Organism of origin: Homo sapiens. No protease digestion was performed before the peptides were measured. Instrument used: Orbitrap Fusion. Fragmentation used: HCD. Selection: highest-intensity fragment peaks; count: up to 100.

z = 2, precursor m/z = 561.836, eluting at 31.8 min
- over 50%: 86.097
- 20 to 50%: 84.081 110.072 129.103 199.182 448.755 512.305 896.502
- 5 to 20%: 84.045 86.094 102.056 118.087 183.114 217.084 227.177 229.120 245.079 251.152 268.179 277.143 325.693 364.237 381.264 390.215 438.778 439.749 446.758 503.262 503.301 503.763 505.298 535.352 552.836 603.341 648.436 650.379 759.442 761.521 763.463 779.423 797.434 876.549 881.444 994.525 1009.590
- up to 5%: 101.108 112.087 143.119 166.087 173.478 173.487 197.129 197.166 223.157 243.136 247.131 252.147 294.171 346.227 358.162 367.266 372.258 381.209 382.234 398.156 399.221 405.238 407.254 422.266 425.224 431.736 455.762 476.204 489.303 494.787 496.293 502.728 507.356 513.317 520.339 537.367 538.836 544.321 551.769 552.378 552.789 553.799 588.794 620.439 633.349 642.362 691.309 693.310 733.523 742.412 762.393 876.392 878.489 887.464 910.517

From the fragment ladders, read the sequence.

Neutral precursor mass: 1121.657 Da, from m/z 561.836 at charge 2+.

y ladder, read from the C-terminal end, beginning with water plus a proton (19.018):
y1 118.087: +99.069 = V
y2 247.131: +129.044 = E
y? 603.341: +356.210 = an unresolved gap
y? 759.442: +156.101 = R
y? 896.502: +137.060 = H
y? 1009.590: +113.088 = L/I
Intact peptide (MH+) less the final y ion: 113.07 = L/I

b ladder from the N-terminus, baseline proton = 1.007:
b2 227.177: +226.170 = a gap consistent with L/I + L/I
b3 364.237: +137.060 = H
b4 520.339: +156.102 = R
b5 648.436: +128.097 = K
b6 761.521: +113.085 = L/I
b7 876.549: +115.028 = D
Last b ion to whole peptide (MH+, less water): 228.11 = perhaps D + L/I, or E + V, or M + P, or N + N (order unknown)

Match: ILHRKIDEV, calculated mass 1121.656 Da. Caveat: nothing in these steps tells L from I.

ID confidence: very high, 98%
Peaks accounted for: 84.045 [immonium E-H2O] | 84.081 [immonium K-NH3] | 86.097 [immonium L/I] | 101.108 [immonium K] | 102.056 [immonium E] | 110.072 [immonium H] | 112.087 [immonium R-NH3] | 118.087 [y1+] | 199.182 [a2+] | 217.084 [DE-CO internal] | 223.157 [LH-CO internal] | 227.177 [b2+] | 229.120 [y2-H2O+] | 245.079 [DE internal] | 247.131 [y2+] | 251.152 [LH internal] | 294.171 [HR internal] | 346.227 [b3-H2O+] | 358.162 [IDE internal] | 364.237 [b3+] | 372.258 [b6-H2O++] | 381.264 [b6++] | 407.254 [LHR internal] | 422.266 [HRK internal] | 438.778 [b7++] | 439.749 [y7-H2O++] | 448.755 [y7++] | 494.787 [b8-NH3++] | 496.293 [y8-H2O++] | 503.301 [b8++] | 505.298 [y8++] | 513.317 [RKID internal] | 520.339 [b4+] | 535.352 [LHRK internal] | 552.836 [prec-H2O++] | 603.341 [y5+] | 620.439 [a5+] | 648.436 [b5+] | 733.523 [a6+] | 742.412 [y6-NH3+] | 759.442 [y6+] | 761.521 [b6+] | 876.549 [b7+] | 878.489 [y7-H2O+] | 896.502 [y7+] | 1009.590 [y8+]